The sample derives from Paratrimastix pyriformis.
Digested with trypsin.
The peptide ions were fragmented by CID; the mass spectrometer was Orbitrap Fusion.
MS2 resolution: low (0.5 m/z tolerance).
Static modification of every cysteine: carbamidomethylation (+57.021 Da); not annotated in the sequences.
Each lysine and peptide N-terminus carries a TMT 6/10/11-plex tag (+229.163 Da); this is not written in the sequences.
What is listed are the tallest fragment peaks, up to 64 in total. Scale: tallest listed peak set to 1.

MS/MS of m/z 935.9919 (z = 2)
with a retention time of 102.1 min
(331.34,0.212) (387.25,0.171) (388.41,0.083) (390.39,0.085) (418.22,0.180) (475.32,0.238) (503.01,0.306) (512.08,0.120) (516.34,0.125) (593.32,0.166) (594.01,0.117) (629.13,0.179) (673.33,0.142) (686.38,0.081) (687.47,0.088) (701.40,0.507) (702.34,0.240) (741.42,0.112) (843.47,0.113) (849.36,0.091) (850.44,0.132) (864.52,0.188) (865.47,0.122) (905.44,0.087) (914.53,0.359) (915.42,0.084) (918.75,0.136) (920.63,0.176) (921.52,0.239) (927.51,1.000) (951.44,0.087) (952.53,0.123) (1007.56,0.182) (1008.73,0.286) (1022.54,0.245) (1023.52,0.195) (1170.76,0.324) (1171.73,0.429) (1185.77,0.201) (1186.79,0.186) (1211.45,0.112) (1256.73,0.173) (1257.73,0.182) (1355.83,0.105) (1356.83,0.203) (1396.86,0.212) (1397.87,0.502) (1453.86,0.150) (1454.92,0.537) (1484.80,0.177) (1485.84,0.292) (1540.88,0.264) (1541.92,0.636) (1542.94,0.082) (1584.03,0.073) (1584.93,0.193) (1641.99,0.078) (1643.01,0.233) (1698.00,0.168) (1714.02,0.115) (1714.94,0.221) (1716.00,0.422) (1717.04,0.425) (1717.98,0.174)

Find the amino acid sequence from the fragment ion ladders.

The 2+ precursor ion, m/z 935.9919, has neutral mass 1869.969 Da.

y series (read from the C-terminus; start 19.018, water plus a proton):
y? 387.25: +368.23 = an open gap
y? 516.34: +129.09 = E
y? 686.38: +170.04 = tentatively A + V, or G + L/I, order unknown
y? 849.36: +162.98 = Y
y? 920.63: +71.27 = A
y? 1007.56: +86.93 = S
y? 1170.76: +163.20 = Y
y? 1396.86: +226.10 = tentatively E + P, or L/I + L/I, order unknown
y? 1453.86: +57.00 = G
y? 1540.88: +87.02 = S
Step from the last y ion to MH+: 330.10 = T with the terminal +229.16

b ions: N-terminus first, starting mass one proton (1.007):
b1 331.34: +330.33 = T with the terminal +229.16
b2 418.22: +86.88 = S
b3 475.32: +57.10 = G
b5 701.40: +226.08 = tentatively E + P, or L/I + L/I, order unknown
b6 864.52: +163.12 = Y
b7 951.44: +86.92 = S
b8 1022.54: +71.10 = A
b9 1185.77: +163.23 = Y
b10 1256.73: +70.96 = A
b11 1355.83: +99.10 = V
b12 1484.80: +128.97 = E
b13 1584.03: +99.23 = V
Last b ion to whole peptide (MH+, less water): 268.94 = tentatively L/I + R, order unknown

Combined: TSG[226.08]YSAYAVEV[268.94]. These steps give only the mass of each gap.

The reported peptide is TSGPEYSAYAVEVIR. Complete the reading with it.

226.08 Da is PE, whose residues add up to 226.095.
268.94 Da is IR, whose residues add up to 269.185.
The whole peptide comes to 1869.968 Da, against 1869.969 measured.

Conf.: firm, 99%
Annotation:
701.40,b5
1170.76,y10
1540.88,y14
1022.54,b8
702.34,b5 13C
475.32,b3
331.34,b1
1396.86,y12
1185.77,b9
1023.52,b8 13C
864.52,b6
1186.79,b9 13C
1007.56,y9
418.22,b2
1484.80,b12
920.63,y8
1256.73,b10
387.25,y3
1453.86,y13
516.34,y4
865.47,b6 13C
1355.83,b11
849.36,y7
951.44,b7
390.39,a2
686.38,y6
1584.03,b13